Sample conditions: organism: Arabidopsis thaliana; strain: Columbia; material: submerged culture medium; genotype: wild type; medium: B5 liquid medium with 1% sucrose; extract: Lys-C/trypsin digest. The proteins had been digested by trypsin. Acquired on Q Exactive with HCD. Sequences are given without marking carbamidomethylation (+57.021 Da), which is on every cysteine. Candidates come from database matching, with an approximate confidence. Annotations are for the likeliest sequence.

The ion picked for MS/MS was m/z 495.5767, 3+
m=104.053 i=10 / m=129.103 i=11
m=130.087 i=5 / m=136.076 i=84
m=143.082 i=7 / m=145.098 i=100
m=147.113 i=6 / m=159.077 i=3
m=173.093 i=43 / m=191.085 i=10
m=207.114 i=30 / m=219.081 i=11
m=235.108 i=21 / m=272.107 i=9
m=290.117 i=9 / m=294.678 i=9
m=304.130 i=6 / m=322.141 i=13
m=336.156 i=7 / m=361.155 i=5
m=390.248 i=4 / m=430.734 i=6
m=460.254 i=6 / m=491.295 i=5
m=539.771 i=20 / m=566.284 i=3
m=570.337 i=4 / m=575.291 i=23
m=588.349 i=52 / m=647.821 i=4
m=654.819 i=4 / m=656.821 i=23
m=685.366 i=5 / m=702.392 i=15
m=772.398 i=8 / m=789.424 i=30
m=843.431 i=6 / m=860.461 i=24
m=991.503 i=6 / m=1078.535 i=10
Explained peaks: 147.113 -> y1 | 390.248 -> y3 | 491.295 -> y4 | 588.349 -> y5 | 294.678 -> y5++ | 702.392 -> y6 | 789.424 -> y7 | 860.461 -> y8 | 430.734 -> y8++ | 991.503 -> y9 | 1078.535 -> y10 | 539.771 -> y10++ | 575.291 -> y11++ | 656.821 -> y12++ | 173.093 -> b2 | 336.156 -> b3 | 129.103 -> y1-H2O | 130.087 -> y1-NH3 | 570.337 -> y5-H2O | 685.366 -> y6-NH3 | 772.398 -> y7-NH3 | 843.431 -> y8-NH3 | 566.284 -> y11-H2O++ | 647.821 -> y12-H2O++ | 145.098 -> a2 | 159.077 -> internal AS | 191.085 -> internal SM-CO | 207.114 -> internal AY-CO | 219.081 -> internal SM | 235.108 -> internal AY | 272.107 -> internal ASM-H2O | 290.117 -> internal ASM | 304.130 -> internal YAS-H2O | 322.141 -> internal YAS | 361.155 -> internal ASMA | 104.053 -> Imm-M | 136.076 -> Imm-Y
Top hit: TAYASMASNPTSRK [0.99]
Modified residues: none; Calculated mass: 1483.7089 Da; Mass error: -0.4 ppm; Explained intensity: 97%; Precursor neutral mass: 1483.708 Da; Order not fixed by the main ion series: T1-A2, S12-R13